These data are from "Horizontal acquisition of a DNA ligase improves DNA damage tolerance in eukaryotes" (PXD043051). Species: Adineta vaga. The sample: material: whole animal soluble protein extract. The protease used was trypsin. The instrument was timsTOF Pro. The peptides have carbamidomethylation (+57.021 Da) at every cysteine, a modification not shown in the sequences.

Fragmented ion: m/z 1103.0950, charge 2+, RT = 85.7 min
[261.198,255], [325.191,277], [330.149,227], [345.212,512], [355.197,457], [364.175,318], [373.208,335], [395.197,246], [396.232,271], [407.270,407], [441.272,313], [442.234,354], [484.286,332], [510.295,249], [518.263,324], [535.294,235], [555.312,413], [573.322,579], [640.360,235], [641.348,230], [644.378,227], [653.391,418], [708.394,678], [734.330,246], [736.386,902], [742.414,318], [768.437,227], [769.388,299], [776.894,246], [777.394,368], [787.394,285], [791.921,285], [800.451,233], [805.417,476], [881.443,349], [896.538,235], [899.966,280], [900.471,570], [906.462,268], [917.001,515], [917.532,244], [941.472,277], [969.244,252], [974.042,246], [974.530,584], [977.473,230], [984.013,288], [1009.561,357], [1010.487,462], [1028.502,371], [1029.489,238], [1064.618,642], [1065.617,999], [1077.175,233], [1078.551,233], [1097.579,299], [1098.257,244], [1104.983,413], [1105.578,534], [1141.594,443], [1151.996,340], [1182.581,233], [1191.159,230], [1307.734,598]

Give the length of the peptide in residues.
Residues: 19.

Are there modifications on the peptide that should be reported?
The answer is no.

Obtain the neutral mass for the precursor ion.
From (m/z − 1.00728) × 2 we get 2204.175 Da.

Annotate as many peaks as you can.
a4 = 345.212; b4-H2O = 355.197; b4 = 373.208; y3 = 407.270; b5-H2O = 442.234; b6-H2O = 555.312; b6 = 573.322; y5 = 653.391; a7 = 708.394; b7 = 736.386; y6 = 768.437; b14++ = 776.894; b14++ isotope = 777.394; b8-H2O = 881.443; y7 = 896.538; b16++ = 899.966; b16++ isotope = 900.471; y15++ = 917.001; b9-H2O = 1010.487; b9 = 1028.502; y9 = 1064.618; b10 = 1141.594

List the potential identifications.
{"STAISLYYELPAKDFVFIK": 0.99}